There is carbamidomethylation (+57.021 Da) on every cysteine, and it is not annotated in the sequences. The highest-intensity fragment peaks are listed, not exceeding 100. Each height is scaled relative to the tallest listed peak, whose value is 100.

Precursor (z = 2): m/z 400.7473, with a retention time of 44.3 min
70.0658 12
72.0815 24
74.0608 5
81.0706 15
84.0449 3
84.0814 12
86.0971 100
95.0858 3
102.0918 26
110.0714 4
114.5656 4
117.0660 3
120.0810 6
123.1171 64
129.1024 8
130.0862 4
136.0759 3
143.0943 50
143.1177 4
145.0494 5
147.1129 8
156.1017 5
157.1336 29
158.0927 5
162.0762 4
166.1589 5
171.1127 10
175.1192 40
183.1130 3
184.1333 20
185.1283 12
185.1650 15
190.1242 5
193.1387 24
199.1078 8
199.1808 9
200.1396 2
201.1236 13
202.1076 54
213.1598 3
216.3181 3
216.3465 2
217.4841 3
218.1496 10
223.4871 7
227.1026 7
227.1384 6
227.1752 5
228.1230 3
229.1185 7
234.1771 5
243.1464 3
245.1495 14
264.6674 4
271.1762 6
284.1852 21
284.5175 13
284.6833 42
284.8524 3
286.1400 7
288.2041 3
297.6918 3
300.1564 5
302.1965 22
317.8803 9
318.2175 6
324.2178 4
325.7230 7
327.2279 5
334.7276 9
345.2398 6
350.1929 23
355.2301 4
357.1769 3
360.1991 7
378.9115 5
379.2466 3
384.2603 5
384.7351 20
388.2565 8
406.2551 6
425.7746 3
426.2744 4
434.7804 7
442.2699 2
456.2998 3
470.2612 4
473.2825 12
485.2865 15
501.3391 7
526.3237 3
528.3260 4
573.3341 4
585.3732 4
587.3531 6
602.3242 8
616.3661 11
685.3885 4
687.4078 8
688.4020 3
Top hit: LADLGLAK
Reliability: almost certain
Other possibilities: none
Modifications: none
Chemical formula: C36H65N9O11
Monoisotopic mass: 799.4804 Da
Precursor mass error: -0.4 ppm
Share of listed intensity explained: 24%
Taxon: Ectocarpus siliculosus
Order not shown by the fragments: none
Marked peaks: 147.1129 = y1; 218.1496 = y2; 388.2565 = y4; 501.3391 = y5; 616.3661 = y6; 687.4078 = y7; 185.1283 = b2; 300.1564 = b3; 470.2612 = b5; 129.1024 = y1-H2O; 130.0862 = y1-NH3; 200.1396 = y2-H2O; 201.1236 = y2-NH3; 157.1336 = a2; 442.2699 = a5; 286.1400 = internal DLG; 357.1769 = internal ADLG; 84.0814 = immonium K-NH3; 86.0971 = immonium L/I

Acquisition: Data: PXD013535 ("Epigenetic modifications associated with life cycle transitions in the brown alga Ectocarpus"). Species sampled: Ectocarpus siliculosus. Histones acid-extracted from isolated nuclei, TCA-precipitated, separated on 14% SDS-PAGE; bands excised and digested with trypsin/LysC (or chymotrypsin, ArgC, elastase); nanoLC-MS/MS on Q Exactive HF-X or TripleTOF 6600, Mascot search. The sample: strain: Ec32; material: histones from isolated nuclei; extract: acid-extracted histones, SDS-PAGE gel band, protease digest. Proteolysis was carried out with trypsin. Fragmentation was carried out by HCD, with Q Exactive HF-X as the instrument.